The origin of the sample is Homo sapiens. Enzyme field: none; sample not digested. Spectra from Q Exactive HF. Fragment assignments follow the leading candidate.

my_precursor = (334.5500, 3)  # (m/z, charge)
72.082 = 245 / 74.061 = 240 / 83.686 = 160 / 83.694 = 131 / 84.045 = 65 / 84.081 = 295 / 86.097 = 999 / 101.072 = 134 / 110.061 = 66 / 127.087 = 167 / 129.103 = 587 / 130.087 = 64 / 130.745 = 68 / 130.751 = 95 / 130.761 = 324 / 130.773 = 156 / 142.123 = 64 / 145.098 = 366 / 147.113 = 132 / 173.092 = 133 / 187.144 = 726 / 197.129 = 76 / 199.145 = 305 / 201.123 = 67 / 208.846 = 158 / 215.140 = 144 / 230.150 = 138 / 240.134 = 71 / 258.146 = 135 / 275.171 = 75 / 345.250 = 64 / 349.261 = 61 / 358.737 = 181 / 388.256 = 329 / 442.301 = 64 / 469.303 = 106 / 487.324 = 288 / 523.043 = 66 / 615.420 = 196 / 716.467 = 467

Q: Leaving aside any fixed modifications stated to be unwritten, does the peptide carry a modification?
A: No modification to report.

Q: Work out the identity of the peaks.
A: Imm-V 72.082, y1++ 74.061, Imm-Q-NH3 84.045, Imm-K-NH3 84.081, Imm-L/I 86.097, Imm-Q 101.072, y1-H2O 129.103, y1-NH3 130.087, a2 145.098, y1 147.113, b2 173.092, TI-CO internal 187.144, TI-H2O internal 197.129, TI internal 215.140, TK internal 230.150, y2-NH3 258.146, y2 275.171, y6++ 358.737, y3 388.256, ITKV internal 442.301, y4 487.324, y5 615.420, y6 716.467

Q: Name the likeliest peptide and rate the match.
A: ATITKVLQK [99%]

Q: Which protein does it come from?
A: 3'-5' exoribonuclease HELZ2 (HELZ2, Q9BYK8), residues 1561 to 1569.

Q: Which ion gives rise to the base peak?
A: The annotation at m/z 86.097 is Imm-L/I, which stands for the immonium ion of leucine or isoleucine.